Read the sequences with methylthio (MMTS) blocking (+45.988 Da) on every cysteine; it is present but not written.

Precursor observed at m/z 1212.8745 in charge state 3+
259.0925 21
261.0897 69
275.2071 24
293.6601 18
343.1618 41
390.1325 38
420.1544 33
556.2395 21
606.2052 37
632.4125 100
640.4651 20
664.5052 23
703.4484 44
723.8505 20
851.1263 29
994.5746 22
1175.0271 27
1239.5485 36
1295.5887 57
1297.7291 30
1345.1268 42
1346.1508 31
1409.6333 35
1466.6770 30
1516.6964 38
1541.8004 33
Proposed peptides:
1. MEESEVNEVLQDCLDAEDEDGFVQYAPFLKK - highly likely
PTMs: only the fixed ones; Elemental formula: C157H238N36O57S3; Monoisotopic mass: 3635.5994 Da; Precursor error: +0.6 ppm; Bond coverage: 13 of 30; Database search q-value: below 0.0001; Protein match: Myosin light chain alkali (LOC103508000, A0A1S3CZ62); Position in protein: 116-146; Protein's organism: Diaphorina citri; Precursor neutral mass: 3635.602 Da; Residues whose order the peaks leave open: M1-E2, S4-E5, N7-E8, L10-Q11, D12-D18, E19-D20, G21-V23, Q24-Y25, P27-L29
Identified fragments:
275.2071  y2
632.4125  y5
703.4484  y6
994.5746  y8
1297.7291  y11
1541.8004  y13
1175.0271  y20^2+
1295.5887  y22^2+
1345.1268  y23^2+
1466.6770  y25^2+
261.0897  b2
390.1325  b3
606.2052  b5
259.0925  EE internal
343.1618  EVN internal

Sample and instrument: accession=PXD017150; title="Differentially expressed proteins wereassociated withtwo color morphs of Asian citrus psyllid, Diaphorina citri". This one is from Diaphorina citri. Digested with trypsin. Which instrument? Q Exactive.